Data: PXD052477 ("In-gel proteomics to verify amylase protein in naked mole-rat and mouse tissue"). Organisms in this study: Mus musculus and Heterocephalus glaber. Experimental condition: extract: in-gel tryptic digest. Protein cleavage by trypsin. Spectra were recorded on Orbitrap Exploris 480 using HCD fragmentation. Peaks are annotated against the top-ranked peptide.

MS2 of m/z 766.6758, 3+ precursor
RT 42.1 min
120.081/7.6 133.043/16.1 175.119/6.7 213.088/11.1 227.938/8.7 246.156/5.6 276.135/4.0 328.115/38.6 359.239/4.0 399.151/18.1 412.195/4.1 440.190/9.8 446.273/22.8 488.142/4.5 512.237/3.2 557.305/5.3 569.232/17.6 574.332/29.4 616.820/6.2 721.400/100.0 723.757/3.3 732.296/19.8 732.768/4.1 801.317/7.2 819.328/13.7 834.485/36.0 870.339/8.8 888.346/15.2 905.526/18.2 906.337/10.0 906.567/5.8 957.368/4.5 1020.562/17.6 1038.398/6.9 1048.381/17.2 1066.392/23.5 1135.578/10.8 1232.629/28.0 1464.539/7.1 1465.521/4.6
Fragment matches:
175.119	y1
246.156	y2
359.239	y3
446.273	y4
574.332	y5
721.400	y6
834.485	y7
905.526	y8
1135.578	y10
1232.629	y11
616.820	y11 2+
440.190	b5
569.232	b6
732.296	b7
819.328	b8
1066.392	b10
1464.539	b14
732.768	b14 2+
557.305	y5-NH3
801.317	b8-H2O
888.346	b9-H2O
1048.381	b10-H2O
412.195	a5
1038.398	a10
213.088	PD internal
276.135	FQ internal
328.115	PDD internal
399.151	PDDA internal
488.142	C(cam)PDD internal
512.237	PDDAI internal
120.081	imm F
133.043	imm C(cam)
Putative peptide: SGSAHEYSSC(cam)PDDAIFQSLAR, probability 0.99
Elemental formula: C96H144N28O36S
Calculated monoisotopic mass: 2297.0019 Da
Mass error: +1.6 ppm
Matched intensity: 89%
Backbone bonds with an ion: 14 of 20
Measured neutral mass: 2297.006 Da